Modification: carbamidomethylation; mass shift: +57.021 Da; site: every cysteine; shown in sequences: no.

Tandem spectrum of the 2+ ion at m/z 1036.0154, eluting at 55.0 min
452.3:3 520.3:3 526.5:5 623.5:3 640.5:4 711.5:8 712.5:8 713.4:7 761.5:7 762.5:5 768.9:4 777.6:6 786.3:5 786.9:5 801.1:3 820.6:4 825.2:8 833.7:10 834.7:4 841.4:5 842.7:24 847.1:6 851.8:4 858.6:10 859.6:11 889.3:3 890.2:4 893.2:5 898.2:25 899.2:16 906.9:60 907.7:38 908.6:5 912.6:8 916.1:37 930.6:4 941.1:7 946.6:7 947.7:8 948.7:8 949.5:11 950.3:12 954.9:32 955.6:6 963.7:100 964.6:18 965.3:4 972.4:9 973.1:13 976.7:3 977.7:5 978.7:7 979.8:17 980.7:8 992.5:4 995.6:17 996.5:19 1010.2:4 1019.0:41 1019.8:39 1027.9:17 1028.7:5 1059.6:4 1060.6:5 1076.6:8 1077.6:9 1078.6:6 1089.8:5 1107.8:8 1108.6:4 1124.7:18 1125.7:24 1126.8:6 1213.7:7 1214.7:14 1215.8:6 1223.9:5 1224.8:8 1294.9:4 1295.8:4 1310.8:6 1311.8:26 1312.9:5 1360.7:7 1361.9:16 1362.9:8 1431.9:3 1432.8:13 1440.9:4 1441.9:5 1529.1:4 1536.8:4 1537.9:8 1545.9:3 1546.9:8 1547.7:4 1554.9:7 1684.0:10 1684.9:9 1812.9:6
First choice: LKFENESVEHFANHEIK - 50% or LKFENESVEHFANHELK - 50%
Measured neutral mass: 2070.016 Da
Assigned peaks for the leading candidate:
640.5,y5
761.5,b6
841.4,y7-NH3
858.6,y7
930.6,b8-NH3
947.7,b8
979.8,y16 2+
995.6,y8
1027.9,prec-NH3 2+
1059.6,b9-NH3
1076.6,b9
1124.7,y9
1213.7,b10
1360.7,b11
1536.8,y13-NH3
1545.9,b13

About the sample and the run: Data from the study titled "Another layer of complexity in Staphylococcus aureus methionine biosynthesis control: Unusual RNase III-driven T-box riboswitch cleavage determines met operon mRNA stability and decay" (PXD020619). organism=Staphylococcus aureus subsp. aureus str. Newman. Sample conditions: strain: Newman; material: cells; medium: chemically defined medium without methionine; treatment: methionine addition after methionine deprivation; dose: 10 mM methionine; time: 240 min after methionine addition; method: Orbitrap Elite, label-free. The sample was digested using trypsin. The method of fragmentation was CID. MS2 resolution: low (0.5 m/z tolerance).